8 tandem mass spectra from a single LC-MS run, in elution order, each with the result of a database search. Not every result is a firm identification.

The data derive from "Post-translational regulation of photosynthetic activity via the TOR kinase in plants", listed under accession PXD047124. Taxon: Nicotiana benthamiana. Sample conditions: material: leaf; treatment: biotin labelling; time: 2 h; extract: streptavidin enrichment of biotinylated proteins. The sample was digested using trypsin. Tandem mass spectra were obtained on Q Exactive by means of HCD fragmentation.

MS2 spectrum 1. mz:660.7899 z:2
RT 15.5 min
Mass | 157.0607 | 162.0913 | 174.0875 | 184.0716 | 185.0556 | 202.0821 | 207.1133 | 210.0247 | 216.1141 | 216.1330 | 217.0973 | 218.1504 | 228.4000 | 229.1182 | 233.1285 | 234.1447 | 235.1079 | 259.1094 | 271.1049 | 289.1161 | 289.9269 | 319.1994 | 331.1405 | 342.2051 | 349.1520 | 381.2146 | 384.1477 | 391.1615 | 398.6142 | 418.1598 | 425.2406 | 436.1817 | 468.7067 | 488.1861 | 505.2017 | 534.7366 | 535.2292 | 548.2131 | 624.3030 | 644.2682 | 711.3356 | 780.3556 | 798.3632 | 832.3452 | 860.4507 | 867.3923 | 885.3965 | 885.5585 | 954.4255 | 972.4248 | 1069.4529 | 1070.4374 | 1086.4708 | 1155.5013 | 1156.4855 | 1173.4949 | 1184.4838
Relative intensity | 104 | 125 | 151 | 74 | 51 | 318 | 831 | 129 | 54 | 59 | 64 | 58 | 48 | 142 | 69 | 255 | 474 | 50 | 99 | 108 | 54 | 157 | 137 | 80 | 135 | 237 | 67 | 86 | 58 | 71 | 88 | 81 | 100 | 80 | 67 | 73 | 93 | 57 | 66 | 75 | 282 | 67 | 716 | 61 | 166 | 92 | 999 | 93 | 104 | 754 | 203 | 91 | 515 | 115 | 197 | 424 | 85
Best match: FSNSSSSNEFSK
Posterior probability: 0.99
Close rivals: none found
Matched peaks:
- 174.0875: internal SN-CO
- 184.0716: internal SN-H2O
- 202.0821: internal SN
- 207.1133: a2
- 216.1330: y2-H2O
- 217.0973: b2-H2O
- 234.1447: y2
- 235.1079: b2
- 271.1049: internal SNS-H2O
- 289.1161: internal SNS
- 331.1405: b3-H2O
- 349.1520: b3
- 381.2146: y3
- 391.1615: internal NEF
- 418.1598: internal SSNE
- 436.1817: b4
- 505.2017: b5-H2O
- 534.7366: y10-H2O++
- 535.2292: y10-NH3++
- 624.3030: y5
- 711.3356: y6
- 780.3556: y7-H2O
- 798.3632: y7
- 867.3923: y8-H2O
- 885.3965: y8
- 954.4255: y9-H2O
- 972.4248: y9
- 1069.4529: y10-NH3
- 1086.4708: y10
- 1155.5013: y11-H2O
- 1156.4855: y11-NH3
- 1173.4949: y11

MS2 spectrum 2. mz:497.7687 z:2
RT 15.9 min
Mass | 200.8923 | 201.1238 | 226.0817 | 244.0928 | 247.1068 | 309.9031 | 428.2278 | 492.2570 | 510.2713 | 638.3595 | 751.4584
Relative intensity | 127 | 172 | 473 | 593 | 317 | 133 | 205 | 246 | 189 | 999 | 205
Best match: NELKFSTR
Posterior probability: 0.90
Close rivals: none found
Matched peaks:
- 226.0817: b2-H2O
- 244.0928: b2
- 492.2570: y4-H2O
- 510.2713: y4
- 638.3595: y5
- 751.4584: y6

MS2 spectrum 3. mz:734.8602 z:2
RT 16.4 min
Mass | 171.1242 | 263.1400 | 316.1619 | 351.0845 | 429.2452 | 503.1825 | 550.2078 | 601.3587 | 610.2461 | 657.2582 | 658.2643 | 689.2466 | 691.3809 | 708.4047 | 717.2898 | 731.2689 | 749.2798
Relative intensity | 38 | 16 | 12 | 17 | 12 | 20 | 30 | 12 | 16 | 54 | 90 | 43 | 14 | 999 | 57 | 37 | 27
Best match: unidentified

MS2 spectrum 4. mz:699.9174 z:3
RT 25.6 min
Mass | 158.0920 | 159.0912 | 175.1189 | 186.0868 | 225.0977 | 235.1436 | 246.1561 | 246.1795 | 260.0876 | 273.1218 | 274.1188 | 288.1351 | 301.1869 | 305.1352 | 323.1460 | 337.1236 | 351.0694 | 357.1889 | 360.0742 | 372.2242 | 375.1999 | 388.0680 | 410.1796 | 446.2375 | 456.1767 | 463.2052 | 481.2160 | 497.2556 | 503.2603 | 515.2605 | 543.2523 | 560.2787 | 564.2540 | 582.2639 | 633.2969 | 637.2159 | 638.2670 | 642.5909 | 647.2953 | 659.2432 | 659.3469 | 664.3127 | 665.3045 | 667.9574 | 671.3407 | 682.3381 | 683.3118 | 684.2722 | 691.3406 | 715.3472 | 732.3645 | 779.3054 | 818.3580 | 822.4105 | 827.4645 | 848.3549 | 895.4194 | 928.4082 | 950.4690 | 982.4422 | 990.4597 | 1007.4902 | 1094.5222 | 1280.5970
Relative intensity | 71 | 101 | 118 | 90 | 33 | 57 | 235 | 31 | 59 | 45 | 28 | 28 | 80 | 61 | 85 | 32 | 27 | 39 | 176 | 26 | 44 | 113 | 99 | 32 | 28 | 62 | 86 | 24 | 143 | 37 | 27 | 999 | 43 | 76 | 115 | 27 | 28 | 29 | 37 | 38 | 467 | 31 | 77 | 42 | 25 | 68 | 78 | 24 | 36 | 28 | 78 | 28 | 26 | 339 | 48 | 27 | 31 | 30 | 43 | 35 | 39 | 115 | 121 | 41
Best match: no confident match

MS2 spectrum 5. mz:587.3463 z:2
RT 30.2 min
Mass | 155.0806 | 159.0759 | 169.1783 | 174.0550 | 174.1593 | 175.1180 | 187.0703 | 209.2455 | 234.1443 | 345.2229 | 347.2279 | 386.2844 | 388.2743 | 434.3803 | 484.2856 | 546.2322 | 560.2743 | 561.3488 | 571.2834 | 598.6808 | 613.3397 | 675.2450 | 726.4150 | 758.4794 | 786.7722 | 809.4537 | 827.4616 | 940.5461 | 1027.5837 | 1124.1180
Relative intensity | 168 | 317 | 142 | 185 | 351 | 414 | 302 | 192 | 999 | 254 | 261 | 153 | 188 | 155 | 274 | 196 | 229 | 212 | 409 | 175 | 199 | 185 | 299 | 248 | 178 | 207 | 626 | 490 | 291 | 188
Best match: RVLDELTLSK
Posterior probability: 0.95
Close rivals: none found
Matched peaks:
- 234.1443: y2
- 347.2279: y3
- 484.2856: b4
- 726.4150: b6
- 809.4537: b7-H2O
- 827.4616: b7
- 940.5461: b8
- 1027.5837: b9

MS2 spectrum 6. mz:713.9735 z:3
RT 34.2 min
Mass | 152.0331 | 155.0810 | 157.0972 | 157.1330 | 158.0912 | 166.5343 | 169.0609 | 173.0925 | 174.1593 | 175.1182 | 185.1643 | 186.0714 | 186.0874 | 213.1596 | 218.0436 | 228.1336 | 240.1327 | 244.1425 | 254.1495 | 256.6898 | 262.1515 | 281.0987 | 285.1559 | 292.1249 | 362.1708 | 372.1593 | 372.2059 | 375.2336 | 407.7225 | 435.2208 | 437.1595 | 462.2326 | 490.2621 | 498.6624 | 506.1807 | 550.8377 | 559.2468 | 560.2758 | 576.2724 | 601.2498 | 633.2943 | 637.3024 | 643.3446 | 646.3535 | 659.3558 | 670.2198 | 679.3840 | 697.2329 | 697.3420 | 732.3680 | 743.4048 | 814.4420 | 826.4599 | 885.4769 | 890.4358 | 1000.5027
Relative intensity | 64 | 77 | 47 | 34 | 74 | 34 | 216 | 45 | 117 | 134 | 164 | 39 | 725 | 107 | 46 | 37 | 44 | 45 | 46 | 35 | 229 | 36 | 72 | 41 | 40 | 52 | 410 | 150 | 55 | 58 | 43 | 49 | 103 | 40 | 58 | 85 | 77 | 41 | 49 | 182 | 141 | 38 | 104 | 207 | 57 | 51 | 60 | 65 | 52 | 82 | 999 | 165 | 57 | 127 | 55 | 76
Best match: no peptide assigned

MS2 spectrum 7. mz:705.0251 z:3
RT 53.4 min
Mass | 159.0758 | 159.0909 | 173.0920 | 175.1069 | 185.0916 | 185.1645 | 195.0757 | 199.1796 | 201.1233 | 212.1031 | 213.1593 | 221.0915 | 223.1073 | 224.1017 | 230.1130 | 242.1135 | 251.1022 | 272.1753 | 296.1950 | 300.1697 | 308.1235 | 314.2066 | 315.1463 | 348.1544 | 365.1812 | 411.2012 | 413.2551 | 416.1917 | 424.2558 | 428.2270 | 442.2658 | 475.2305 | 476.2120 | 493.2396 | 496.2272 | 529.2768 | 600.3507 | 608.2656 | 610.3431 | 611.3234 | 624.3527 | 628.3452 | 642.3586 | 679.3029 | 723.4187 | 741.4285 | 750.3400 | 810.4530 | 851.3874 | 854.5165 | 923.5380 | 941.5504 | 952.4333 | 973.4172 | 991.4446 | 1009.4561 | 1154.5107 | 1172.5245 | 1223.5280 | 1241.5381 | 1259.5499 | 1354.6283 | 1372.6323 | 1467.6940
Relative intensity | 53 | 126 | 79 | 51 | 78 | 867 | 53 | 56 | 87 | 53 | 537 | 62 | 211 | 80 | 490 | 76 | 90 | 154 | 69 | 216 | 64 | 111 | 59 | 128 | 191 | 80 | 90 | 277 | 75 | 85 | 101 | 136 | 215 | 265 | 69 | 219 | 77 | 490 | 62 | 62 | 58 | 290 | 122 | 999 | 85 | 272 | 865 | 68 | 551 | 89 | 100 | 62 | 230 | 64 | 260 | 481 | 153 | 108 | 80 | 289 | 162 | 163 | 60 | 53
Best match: unknown

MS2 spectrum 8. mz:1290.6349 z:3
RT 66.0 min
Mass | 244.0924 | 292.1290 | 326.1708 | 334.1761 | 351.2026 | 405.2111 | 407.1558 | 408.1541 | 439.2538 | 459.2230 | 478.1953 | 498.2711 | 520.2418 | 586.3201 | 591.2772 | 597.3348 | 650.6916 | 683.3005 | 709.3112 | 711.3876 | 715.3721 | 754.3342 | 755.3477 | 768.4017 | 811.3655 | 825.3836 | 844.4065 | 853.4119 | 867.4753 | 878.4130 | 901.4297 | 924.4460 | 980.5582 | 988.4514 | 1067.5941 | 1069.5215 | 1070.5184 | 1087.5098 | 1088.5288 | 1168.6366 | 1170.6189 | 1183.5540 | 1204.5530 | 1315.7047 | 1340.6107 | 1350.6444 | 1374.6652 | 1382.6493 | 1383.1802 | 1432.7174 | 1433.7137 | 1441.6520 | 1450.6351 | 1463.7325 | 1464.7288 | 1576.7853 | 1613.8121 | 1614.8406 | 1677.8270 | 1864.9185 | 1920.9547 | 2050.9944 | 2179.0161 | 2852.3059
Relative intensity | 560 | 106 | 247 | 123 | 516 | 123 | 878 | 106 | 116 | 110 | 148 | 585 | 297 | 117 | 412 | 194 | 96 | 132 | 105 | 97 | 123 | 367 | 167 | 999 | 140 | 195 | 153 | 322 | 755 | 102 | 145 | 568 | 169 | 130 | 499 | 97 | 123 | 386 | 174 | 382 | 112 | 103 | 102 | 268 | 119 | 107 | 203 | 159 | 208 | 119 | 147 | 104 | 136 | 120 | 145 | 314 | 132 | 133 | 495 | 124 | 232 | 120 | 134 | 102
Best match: no peptide assigned